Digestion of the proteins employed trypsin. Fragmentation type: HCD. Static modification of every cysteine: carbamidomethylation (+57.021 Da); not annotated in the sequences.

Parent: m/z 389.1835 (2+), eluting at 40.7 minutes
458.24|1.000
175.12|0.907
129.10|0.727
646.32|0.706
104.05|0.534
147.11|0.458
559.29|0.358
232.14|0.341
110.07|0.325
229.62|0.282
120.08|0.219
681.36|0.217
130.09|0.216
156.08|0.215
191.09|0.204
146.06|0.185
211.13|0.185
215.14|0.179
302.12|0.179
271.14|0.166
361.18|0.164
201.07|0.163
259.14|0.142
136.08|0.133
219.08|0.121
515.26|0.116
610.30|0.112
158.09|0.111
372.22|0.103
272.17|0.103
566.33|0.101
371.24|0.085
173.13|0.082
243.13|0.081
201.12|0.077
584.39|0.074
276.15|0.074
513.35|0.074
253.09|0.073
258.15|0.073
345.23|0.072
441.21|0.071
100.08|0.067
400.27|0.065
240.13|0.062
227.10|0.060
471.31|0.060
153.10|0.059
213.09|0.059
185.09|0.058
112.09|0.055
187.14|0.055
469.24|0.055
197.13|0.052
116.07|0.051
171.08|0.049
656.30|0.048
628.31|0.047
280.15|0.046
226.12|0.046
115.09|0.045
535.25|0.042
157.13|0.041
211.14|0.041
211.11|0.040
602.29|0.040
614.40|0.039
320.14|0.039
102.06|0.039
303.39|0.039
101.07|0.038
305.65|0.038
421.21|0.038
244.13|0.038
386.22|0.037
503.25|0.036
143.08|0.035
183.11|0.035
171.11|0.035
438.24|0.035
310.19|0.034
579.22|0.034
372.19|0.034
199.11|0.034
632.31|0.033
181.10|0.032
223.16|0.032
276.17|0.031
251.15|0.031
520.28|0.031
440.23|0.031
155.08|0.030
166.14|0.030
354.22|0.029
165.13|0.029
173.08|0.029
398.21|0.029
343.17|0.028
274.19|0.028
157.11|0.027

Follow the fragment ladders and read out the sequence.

The precursor at m/z 389.1835 with charge 2+ has a neutral mass of 776.352 Da.

Reading the y ions from the C-terminus, with water plus a proton (19.018) as the start:
y1 175.12: +156.10 = R
y2 232.14: +57.02 = G
y3 361.18: +129.04 = E
y4 458.24: +97.06 = P
y5 559.29: +101.05 = T
y6 646.32: +87.03 = S
From the end of the y ladder to the whole peptide (MH+): 131.04 = M

The peptide that matches is MSTPEGR, with a calculated mass of 776.349 Da.

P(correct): 0.99
Peak labels:
E immonium	102.06
M immonium	104.05
R-NH3 immonium	112.09
y1-H2O	157.11
y1-NH3	158.09
int. TP-CO	171.11
y1	175.12
int. TP-H2O	181.10
a2	191.09
int. TP	199.11
b2-H2O	201.07
b2	219.08
int. PE	227.10
y4(2+)	229.62
y2	232.14
y5-H2O(2+)	271.14
y5(2+)	280.15
b3-H2O	302.12
y3-H2O	343.17
y3	361.18
y4-H2O	440.23
y4-NH3	441.21
y4	458.24
y5	559.29
y6-H2O	628.31
y6	646.32